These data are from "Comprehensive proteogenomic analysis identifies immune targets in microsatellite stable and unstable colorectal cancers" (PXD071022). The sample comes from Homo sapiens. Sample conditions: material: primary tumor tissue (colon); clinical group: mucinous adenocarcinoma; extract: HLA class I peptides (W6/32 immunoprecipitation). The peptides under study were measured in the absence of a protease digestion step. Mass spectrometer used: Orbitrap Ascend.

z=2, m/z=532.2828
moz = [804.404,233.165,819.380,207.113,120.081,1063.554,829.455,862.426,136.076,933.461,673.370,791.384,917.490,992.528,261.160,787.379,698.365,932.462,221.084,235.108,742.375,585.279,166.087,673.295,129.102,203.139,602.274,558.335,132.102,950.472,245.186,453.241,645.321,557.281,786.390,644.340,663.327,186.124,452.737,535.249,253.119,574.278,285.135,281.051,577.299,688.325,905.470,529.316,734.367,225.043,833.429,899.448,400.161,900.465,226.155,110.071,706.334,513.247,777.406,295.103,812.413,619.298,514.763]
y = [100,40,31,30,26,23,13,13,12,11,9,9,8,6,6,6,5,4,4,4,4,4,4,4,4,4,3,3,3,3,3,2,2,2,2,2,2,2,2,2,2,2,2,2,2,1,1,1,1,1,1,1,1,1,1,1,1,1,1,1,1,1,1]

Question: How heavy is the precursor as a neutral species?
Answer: Mass (neutral) 1062.551 Da, computed as (m/z − 1.00728) × 2.

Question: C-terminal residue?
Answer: L/I, that is, leucine or isoleucine.

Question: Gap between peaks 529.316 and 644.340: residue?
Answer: The two peaks differ by 115.024; this matches aspartate (D), residue mass 115.027.

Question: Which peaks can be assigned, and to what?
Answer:
132.102 → y1+
245.186 → y2+
529.316 → y4+
644.340 → y5+
829.455 → y7+
992.528 → y8+
235.108 → b2+
535.249 → b5+
819.380 → b7+
932.462 → b8+
207.113 → a2+
791.384 → a7+
1063.554 → p+
400.161 → DFH internal
513.247 → DFHL internal
110.071 → H immonium
120.081 → F immonium
136.076 → Y immonium

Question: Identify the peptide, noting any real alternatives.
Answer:
1) AYGKDFHLI, probability 99%
Probable co-eluting peptide: FIMDRAQAL (2+, m/z 532.78): y2+ 203.139, b2+ 261.160, y5+ 558.335, b5+ 663.327, b6+ 734.367, y7+ 804.404, b7+ 862.426, y8+ 917.490, b8+ 933.461